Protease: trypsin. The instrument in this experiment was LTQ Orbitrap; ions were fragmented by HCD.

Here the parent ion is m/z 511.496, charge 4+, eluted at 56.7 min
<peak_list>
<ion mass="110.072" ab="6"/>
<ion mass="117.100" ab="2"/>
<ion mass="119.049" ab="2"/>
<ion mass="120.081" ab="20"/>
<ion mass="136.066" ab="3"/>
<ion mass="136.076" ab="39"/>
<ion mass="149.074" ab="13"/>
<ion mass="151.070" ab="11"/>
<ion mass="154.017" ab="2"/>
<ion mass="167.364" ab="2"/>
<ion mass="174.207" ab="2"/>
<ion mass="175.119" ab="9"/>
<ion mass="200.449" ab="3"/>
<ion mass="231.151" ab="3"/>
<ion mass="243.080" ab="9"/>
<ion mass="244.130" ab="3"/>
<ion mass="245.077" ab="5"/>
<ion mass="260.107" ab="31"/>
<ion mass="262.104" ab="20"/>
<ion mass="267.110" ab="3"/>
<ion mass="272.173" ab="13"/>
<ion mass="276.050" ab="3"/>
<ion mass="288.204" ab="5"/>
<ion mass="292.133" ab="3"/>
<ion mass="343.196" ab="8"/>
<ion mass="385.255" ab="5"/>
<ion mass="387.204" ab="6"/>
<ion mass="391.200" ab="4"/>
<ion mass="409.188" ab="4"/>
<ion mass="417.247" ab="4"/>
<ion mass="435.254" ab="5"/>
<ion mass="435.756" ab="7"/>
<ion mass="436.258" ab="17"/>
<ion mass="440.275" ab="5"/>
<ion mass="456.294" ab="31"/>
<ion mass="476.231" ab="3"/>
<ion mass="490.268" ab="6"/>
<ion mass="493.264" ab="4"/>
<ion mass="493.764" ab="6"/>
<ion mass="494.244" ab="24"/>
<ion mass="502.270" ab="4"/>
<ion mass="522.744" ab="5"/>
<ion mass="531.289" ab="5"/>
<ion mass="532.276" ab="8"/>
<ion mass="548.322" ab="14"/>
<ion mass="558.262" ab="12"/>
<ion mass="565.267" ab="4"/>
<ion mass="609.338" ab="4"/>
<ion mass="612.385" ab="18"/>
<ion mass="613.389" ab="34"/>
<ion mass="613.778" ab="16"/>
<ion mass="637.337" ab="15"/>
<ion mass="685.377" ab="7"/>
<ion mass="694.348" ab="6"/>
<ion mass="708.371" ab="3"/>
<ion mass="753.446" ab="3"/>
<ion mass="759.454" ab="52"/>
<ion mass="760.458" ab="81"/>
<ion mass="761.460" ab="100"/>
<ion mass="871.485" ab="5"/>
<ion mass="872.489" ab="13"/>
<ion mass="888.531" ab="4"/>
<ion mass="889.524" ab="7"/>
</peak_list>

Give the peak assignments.
y1 +R (175.119), y2 +P (272.173), y3 +I (385.255), y4 +Y (548.322), y5 +H (685.377), y8++ +DDE (522.744), y9++ +A (558.262), b2 +KD (244.130), b3 +V (343.196), b4 +F (490.268), b5 +F (637.337), y4-NH3 (531.289), y10-NH3++ (613.778), a5 (609.338), immonium H (110.072), immonium F (120.081), immonium Y (136.076)

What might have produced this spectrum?
KDVFFYQADDEHYIPR
Estimated probability: 99%